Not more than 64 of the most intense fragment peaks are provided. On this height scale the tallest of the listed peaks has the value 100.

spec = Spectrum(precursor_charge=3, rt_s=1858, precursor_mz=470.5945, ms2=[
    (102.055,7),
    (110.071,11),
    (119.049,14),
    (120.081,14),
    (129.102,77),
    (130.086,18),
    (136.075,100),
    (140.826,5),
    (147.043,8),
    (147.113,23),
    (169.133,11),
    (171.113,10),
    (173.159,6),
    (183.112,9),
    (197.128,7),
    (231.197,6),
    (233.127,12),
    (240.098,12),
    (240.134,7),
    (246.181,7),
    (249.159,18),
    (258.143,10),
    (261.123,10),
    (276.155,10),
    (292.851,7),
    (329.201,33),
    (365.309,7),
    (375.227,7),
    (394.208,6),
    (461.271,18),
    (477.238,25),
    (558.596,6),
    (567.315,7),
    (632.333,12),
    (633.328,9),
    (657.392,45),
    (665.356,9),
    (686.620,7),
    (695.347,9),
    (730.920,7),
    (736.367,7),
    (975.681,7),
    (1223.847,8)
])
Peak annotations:
147.113,y(1) +K
276.155,y(2) +E
375.227,y(3) +V
632.333,y(5) +EQ
567.315,y(9)²⁺
665.356,b(5)
129.102,y(1)-H2O
130.086,y(1)-NH3
258.143,y(2)-H2O
249.159,a(2)
102.055,imm E
136.075,imm Y
Match: YLKPYIEQVEK
Match confidence: almost certain
PTMs: none | Formula: C67H104N14O19 | Calculated mass: 1408.7602 Da | Precursor mass error: +1.0 ppm | Backbone bonds with an ion: 6 of 10 | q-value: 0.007 | Source protein: Cytochrome b-c1 complex subunit 7 (LOC103521458, A0A1S3DMZ0) | Organism: Diaphorina citri | Neutral mass: 1408.762 Da | Residues the ladder does not order: Y1-L2, K3-Y5, E7-Q8

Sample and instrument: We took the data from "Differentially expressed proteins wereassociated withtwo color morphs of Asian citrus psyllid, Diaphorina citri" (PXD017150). The origin of the sample is Diaphorina citri. The digestion used trypsin. Spectra from Q Exactive.